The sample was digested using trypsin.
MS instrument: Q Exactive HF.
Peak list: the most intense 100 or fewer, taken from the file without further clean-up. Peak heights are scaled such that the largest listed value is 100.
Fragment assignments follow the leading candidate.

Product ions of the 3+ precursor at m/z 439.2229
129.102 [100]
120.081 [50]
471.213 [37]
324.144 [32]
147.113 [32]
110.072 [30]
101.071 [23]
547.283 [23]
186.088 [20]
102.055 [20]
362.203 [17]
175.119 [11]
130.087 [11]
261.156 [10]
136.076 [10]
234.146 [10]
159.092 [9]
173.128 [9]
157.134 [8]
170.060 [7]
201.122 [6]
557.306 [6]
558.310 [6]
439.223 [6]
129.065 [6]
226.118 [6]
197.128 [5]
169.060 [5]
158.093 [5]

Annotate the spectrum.
| m/z | ion |
|---|---|
| 147.113 | y1 +K |
| 261.156 | y2 +N |
| 362.203 | y3 +T |
| 547.283 | y5 +GQ |
| 324.144 | b2 +WH |
| 471.213 | b3 +F |
| 129.102 | y1-H2O |
| 130.087 | y1-NH3 |
| 439.223 | prec+++ |
| 158.093 | GQ-CO internal |
| 186.088 | GQ internal |
| 101.071 | imm(Q) |
| 110.072 | imm(H) |
| 120.081 | imm(F) |
| 159.092 | imm(W) |

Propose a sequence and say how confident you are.
WHFIGQGQTNK
ID confidence: very high, 99%

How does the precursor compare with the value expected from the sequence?
The error is 0.0 ppm relative to the theoretical m/z of 439.2229.

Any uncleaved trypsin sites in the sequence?
Missed cleavages: none.